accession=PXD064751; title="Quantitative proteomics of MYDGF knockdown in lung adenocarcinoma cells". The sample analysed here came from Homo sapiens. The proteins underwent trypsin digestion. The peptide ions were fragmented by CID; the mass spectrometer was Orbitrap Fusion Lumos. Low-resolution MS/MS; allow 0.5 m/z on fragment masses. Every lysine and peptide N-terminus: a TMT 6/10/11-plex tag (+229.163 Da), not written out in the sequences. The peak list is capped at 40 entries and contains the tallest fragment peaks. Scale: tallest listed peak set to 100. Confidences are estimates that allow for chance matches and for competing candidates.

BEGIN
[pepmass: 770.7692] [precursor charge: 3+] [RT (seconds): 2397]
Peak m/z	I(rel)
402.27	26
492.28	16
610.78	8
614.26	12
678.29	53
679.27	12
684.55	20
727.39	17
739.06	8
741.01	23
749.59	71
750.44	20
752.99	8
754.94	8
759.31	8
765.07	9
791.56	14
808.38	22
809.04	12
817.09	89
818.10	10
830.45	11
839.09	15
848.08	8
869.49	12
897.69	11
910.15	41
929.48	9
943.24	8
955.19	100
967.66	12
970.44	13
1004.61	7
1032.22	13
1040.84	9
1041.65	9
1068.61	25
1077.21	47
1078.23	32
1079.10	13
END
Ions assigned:
b13++	955.19
y12++	817.09
b4	678.29
y14++	910.15
y3	402.27
b15++	1068.61
b9++	741.01
b8++	684.55
b2	492.28
b11-H2O++	839.09
b10++	791.56
b4 13C	679.27
y15++	967.66
b12++	897.69
y7	830.45
prec-H2O+++	765.07
b11++	848.08
y11++	752.99
b7++	610.78
b14++	1004.61
Top hit: FDADQKGFITIVDVQR, probability 0.99
Mods: only the fixed ones | Formula: C99[13C]8H170N24[15N]2O30 | Theoretical neutral mass: 2309.2785 Da | Precursor mass error: +3.1 ppm | Matched intensity: 59% | Bond coverage: 13 of 15 | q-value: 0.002 | Protein match: Glycerol-3-phosphate dehydrogenase, mitochondrial (GPD2, P43304) | Residues: 635-650 | Organism: Homo sapiens | Order not shown by the fragments: A3-D4, K6-G7